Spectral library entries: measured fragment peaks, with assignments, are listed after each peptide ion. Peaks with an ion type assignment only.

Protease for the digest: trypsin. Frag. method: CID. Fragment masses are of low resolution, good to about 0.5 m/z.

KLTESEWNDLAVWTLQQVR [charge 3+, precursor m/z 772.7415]
274.31 90 y2+
402.38 281 y3+
465.81 208 y7++
513.30 120 y4-NH3+
515.41 155 y8++
530.36 946 y4+
531.33 216 y4+ M+1
608.75 85 b10++
635.52 160 b11-H2O++
643.51 672 y5+
694.07 420 b12++
787.04 174 b13++
828.61 362 b14-H2O++
837.73 483 b14++
893.99 352 b15++
912.51 176 y7-H2O+
913.55 184 y7-NH3+
914.28 86 y15-H2O++
930.62 999 y7+
931.63 395 y7+ M+1
958.01 273 b16++
1022.33 734 b17++
1029.64 257 y8+
1030.76 89 y8+ M+1
1071.53 903 b18++
1103.57 88 b9+
1287.70 273 b11+
1386.83 266 b12+
1387.77 168 b12+ M+1
Match probability: 99%

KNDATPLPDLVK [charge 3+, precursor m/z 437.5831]
286.33 138 y5++
305.27 282 b6-H2O++
512.28 92 b5-H2O+
530.28 447 b5+
531.34 48 b5+ M+1
571.37 999 y5+
572.41 72 y5+ M+1
684.49 32 y6+
740.42 44 b7+
781.50 128 y7+
Match probability: 99%